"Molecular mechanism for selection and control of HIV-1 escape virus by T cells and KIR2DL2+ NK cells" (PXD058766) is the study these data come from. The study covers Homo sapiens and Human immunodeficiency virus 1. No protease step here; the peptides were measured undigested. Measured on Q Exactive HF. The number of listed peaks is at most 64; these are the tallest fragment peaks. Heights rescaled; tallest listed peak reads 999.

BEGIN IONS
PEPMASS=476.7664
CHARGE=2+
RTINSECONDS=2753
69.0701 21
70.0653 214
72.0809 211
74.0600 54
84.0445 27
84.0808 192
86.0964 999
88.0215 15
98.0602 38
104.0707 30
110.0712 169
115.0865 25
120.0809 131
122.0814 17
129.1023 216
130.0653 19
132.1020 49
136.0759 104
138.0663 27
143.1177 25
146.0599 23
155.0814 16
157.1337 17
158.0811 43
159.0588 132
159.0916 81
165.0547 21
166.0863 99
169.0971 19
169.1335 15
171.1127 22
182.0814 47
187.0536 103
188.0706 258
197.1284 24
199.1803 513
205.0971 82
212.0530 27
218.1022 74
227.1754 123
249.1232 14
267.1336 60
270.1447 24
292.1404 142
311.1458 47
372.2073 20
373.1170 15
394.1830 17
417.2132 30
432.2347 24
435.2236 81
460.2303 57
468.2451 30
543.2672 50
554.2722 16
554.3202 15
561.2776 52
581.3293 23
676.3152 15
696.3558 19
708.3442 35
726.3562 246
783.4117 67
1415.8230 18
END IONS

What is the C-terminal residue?
Residue: phenylalanine (F).

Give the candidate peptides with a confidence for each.
IIPGHPATF
Conf.: 98%
Competing matches: -

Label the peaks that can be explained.
70.0653	imm. P
74.0600	imm. T
86.0964	imm. L/I
110.0712	imm. H
120.0809	imm. F
155.0814	internal-PG
166.0863	y1
169.0971	internal-PA
199.1803	a2
227.1754	b2
249.1232	y2-H2O
267.1336	y2
270.1447	internal-PAT
292.1404	internal-PGH
417.2132	y4-H2O
435.2236	y4
460.2303	internal-PGHPA
554.2722	y5-H2O
561.2776	internal-PGHPAT
708.3442	y7-H2O
726.3562	y7

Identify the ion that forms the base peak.
m/z 86.0964 = imm. L/I; the immonium ion of leucine or isoleucine.

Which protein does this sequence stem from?
G patch domain-containing protein 8 (GPATCH8, Q9UKJ3, Homo sapiens), residues 1425 to 1433.